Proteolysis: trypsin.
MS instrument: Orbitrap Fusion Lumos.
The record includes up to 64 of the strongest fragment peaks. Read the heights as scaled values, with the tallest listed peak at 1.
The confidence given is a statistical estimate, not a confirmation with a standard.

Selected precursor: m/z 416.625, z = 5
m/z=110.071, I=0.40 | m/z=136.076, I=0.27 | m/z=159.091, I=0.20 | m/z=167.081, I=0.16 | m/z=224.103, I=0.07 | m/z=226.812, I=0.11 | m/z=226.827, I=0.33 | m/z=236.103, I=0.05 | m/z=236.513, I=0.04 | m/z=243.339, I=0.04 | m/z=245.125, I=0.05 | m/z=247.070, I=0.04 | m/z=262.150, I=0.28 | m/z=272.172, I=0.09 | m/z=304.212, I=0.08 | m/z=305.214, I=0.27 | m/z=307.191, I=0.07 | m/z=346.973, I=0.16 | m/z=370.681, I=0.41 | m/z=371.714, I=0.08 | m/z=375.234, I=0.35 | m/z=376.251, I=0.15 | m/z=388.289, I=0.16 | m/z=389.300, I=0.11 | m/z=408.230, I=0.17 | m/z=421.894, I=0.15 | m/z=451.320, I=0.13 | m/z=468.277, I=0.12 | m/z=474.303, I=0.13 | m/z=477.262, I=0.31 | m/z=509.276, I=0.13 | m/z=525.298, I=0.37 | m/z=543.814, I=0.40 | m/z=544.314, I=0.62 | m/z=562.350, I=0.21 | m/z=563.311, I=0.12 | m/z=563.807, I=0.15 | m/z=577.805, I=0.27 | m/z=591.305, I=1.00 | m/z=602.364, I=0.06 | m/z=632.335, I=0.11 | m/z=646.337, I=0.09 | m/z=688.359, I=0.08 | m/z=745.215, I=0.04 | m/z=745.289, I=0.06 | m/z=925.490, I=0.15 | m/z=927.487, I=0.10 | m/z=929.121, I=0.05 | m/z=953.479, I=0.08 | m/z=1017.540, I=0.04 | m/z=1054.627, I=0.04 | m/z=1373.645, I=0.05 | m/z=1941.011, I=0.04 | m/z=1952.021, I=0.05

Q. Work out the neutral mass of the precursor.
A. 2078.089 Da = 5 × (m/z − 1.00728).

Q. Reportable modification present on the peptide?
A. Yes, list a TMTpro tag on the N-terminus.

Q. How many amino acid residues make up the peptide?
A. Length: 14 residues.

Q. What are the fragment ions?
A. 110.071 -> immonium H; 375.234 -> y3; 262.150 -> y2; 577.805 -> b7++; 305.214 -> cleaved tag; 159.091 -> immonium W; 925.490 -> y7; 376.251 -> b1; 509.276 -> b6++; 474.303 -> y4; 646.337 -> b8++; 371.714 -> b4++; 602.364 -> y5; 245.125 -> y2-NH3; 1017.540 -> b6

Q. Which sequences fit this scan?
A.
#1 (tmtpro)-AHTQQFHHWQVLSR	99%